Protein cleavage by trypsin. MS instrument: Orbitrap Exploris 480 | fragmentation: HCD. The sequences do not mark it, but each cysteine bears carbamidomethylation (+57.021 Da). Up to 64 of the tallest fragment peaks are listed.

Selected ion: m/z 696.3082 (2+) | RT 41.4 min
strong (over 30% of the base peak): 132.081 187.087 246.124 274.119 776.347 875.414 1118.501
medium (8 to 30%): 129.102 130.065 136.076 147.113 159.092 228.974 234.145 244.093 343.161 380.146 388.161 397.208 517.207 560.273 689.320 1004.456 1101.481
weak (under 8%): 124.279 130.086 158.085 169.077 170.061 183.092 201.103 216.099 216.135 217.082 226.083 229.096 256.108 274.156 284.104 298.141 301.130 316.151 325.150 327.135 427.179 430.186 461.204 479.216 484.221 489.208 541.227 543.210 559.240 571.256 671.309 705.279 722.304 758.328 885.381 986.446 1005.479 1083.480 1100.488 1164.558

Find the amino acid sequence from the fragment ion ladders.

With a charge of 2+, the precursor at m/z 696.3082 amounts to 1390.602 Da as a neutral molecule.

y series, read from the C-terminus, starting from water plus a proton (19.018):
y1 147.113: +128.095 = K
y2 234.145: +87.032 = S
y3 397.208: +163.063 = Y
y4 560.273: +163.065 = Y
y5 689.320: +129.047 = E
y6 776.347: +87.027 = S
y7 875.414: +99.067 = V
y8 1004.456: +129.042 = E
y9 1118.501: +114.045 = N
Last y -> MH+ (whole peptide): 273.11 = a gap that could be C(+57.02) + L/I, or S + W

b ions: N-terminus first, starting mass one proton (1.007):
b2 274.119: +273.112 = a gap that could be C(+57.02) + L/I, or S + W
b3 388.161: +114.042 = N
b4 517.207: +129.046 = E

Combined: <gap 273.112>NEVSEYYSK. These steps give only the mass of each gap.

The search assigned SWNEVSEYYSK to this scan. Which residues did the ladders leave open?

Gap 273.112 -> SW (273.111)
Total: 1390.604 Da calculated, 1390.602 Da from the precursor.

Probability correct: 0.99
Matched peaks:
* 129.102 = y1-H2O
* 130.086 = y1-NH3
* 136.076 = Y immonium
* 147.113 = y1
* 159.092 = W immonium
* 216.099 = int. NE-CO
* 216.135 = y2-H2O
* 217.082 = int. SE
* 226.083 = int. NE-H2O
* 234.145 = y2
* 244.093 = int. NE
* 246.124 = a2
* 256.108 = b2-H2O
* 274.119 = b2
* 298.141 = int. EVS-H2O
* 301.130 = int. WN
* 316.151 = int. EVS
* 325.150 = int. NEV-H2O
* 327.135 = int. YY
* 343.161 = int. NEV
* 380.146 = int. SEY
* 388.161 = b3
* 397.208 = y3
* 479.216 = int. VSEY
* 489.208 = a4
* 517.207 = b4
* 543.210 = int. SEYY
* 560.273 = y4
* 671.309 = y5-H2O
* 689.320 = y5
* 776.347 = y6
* 875.414 = y7
* 986.446 = y8-H2O
* 1004.456 = y8
* 1100.488 = y9-H2O
* 1101.481 = y9-NH3
* 1118.501 = y9